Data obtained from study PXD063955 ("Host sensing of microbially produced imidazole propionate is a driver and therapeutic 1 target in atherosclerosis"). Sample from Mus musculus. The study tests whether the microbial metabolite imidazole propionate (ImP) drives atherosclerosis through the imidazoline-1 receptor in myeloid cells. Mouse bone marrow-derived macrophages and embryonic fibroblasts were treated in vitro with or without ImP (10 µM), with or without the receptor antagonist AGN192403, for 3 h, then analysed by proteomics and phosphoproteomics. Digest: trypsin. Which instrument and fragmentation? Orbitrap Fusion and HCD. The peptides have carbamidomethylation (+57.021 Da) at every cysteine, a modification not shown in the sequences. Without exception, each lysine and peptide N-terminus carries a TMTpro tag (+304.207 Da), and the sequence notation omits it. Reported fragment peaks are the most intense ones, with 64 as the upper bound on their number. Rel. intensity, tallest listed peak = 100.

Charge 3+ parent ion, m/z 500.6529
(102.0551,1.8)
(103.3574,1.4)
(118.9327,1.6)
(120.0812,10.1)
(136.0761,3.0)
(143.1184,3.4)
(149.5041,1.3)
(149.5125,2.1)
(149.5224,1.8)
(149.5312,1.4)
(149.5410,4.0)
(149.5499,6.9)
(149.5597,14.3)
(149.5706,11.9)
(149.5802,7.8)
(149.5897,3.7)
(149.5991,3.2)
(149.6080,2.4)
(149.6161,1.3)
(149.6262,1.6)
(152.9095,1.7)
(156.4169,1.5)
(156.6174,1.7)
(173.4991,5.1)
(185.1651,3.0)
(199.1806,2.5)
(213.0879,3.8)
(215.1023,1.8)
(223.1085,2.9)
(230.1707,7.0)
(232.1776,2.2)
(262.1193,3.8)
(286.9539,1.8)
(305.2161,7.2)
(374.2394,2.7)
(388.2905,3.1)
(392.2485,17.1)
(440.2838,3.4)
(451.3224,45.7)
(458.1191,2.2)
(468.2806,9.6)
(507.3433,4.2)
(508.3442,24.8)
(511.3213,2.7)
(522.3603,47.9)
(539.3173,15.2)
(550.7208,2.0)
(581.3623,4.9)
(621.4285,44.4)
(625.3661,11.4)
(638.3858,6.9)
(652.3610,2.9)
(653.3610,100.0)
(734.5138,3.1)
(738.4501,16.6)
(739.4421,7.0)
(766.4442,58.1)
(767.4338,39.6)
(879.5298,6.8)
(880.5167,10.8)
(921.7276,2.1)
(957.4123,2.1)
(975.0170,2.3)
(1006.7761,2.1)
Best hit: SFNLIVAK (99%)
PTMs: only the fixed ones
Monoisotopic mass: 1498.9368 Da
Mass error: +0.0 ppm
Intensity explained: 62%
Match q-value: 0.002
Precursor neutral mass: 1498.937 Da
What each peak is: y1 +K 451.3224; y2 +A 522.3603; y3 +V 621.4285; y4 +I 734.5138; b1 +S 392.2485; b2 +F 539.3173; b3 +N 653.3610; b4 +L 766.4442; b5 +I 879.5298; a2 511.3213; a3 625.3661; a4 738.4501; internal FN 262.1193; imm F 120.0812; whole tag 305.2161